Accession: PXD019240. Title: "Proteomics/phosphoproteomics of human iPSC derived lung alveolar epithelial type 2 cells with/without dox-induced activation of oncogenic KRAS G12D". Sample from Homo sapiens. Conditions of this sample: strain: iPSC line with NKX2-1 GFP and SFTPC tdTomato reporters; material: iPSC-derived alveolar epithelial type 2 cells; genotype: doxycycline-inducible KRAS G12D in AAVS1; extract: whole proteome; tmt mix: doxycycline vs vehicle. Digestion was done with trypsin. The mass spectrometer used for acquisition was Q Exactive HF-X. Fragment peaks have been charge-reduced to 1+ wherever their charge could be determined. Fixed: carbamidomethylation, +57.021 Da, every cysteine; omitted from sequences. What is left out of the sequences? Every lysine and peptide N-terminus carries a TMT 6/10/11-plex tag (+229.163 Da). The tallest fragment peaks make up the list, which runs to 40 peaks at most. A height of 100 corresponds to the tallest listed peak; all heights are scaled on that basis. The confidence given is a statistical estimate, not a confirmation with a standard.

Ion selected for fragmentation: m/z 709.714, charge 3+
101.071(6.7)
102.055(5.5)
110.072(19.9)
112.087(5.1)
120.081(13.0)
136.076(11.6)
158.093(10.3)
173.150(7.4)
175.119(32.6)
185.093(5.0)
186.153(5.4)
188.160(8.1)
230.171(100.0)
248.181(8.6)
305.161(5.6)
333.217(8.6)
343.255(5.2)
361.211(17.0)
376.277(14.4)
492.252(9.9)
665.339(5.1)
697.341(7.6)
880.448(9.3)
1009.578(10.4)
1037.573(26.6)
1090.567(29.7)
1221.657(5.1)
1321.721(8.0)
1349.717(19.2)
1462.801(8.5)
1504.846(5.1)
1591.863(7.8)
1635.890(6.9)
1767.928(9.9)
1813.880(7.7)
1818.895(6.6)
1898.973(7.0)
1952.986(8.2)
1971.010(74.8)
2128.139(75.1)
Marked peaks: 175.119 y(1), 665.339 y(5), 1090.567 y(9), 1504.846 y(11), 1635.890 y(12), 361.211 b(1), 492.252 b(2), 1037.573 b(5), 1221.657 b(7), 1349.717 b(8), 1462.801 b(9), 158.093 y(1)-NH3, 305.161 y(2)-NH3, 333.217 a(1), 1009.578 a(5), 1321.721 a(8), 101.071 immonium Q, 112.087 immonium R-NH3, 120.081 immonium F, 230.171 whole tag
Assignment: MMMGKPSQLQSQFR (prob. 99%)
PTMs: only the fixed ones; Molecular formula: C86[13C]8H157N23[15N]2O24S3; Calculated mass: 2126.1205 Da; Cleavages seen: 8 of 13; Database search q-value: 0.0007; Observed mass: 2126.120 Da; Residues the ladder does not order: G4-K5, P6-S7, Q10-F13